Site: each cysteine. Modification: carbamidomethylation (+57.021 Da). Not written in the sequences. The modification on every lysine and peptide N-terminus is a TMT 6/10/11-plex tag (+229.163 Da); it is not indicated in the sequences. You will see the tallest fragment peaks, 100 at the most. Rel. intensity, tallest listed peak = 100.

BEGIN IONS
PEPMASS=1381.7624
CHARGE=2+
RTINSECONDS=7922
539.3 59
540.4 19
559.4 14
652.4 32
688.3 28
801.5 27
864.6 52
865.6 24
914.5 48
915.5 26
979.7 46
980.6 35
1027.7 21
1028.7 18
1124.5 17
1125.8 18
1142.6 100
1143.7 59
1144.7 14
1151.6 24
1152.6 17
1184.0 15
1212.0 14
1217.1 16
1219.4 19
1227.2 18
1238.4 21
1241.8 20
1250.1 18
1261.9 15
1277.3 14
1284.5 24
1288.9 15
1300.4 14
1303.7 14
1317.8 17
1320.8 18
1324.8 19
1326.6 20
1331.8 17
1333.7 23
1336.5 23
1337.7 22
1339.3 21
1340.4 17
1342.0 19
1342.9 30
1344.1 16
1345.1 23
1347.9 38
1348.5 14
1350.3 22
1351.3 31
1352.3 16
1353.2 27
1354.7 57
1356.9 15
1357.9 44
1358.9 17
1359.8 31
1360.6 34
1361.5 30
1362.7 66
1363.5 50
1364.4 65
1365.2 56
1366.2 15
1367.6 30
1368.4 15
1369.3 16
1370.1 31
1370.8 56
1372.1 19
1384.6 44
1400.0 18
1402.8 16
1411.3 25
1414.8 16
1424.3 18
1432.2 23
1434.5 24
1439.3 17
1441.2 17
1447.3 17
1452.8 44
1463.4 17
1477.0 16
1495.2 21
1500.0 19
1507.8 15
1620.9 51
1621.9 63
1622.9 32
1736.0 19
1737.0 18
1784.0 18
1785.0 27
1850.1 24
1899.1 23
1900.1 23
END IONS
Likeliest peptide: SLEELILDNNQLGDDLVLPGLPR
P(correct): 99%
Chemical formula: C119[13C]4H205N30[15N]O40 | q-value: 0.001 | Source protein: Leucine-rich melanocyte differentiation-associated protein (LRMDA, Q9H2I8) | Position in protein: 26-48 | Organism: Homo sapiens
Annotated peaks: y5 = 539.3, y5 M+1 = 540.4, b3 = 559.4, y6 = 652.4, b4 = 688.3, b5 = 801.5, y8 = 864.6, y8 M+1 = 865.6, b6 = 914.5, b6 M+1 = 915.5, y9 = 979.7, y9 M+1 = 980.6, b7 = 1027.7, b7 M+1 = 1028.7, b8 = 1142.6, b8 M+1 = 1143.7, y11 = 1151.6, y11 M+1 = 1152.6, b10 = 1370.8, y15 = 1620.9, y15 M+1 = 1621.9, y16 = 1736.0, y16 M+1 = 1737.0, b14 = 1784.0, b15 = 1899.1, b15 M+1 = 1900.1

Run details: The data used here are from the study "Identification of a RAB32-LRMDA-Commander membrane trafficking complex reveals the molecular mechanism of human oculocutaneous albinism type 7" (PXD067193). The sample was prepared from Homo sapiens. Conditions of this sample: material: GFP-trap pulldown from cultured cells; treatment: GFP-trap pull-down; method: TMT 10plex, high-pH fractionated, SPS-MS3, Proteome Discoverer result file. Proteins were cut into peptides with trypsin. MS/MS fragmentation: CID. Fragment m/z values are accurate only to about 0.5.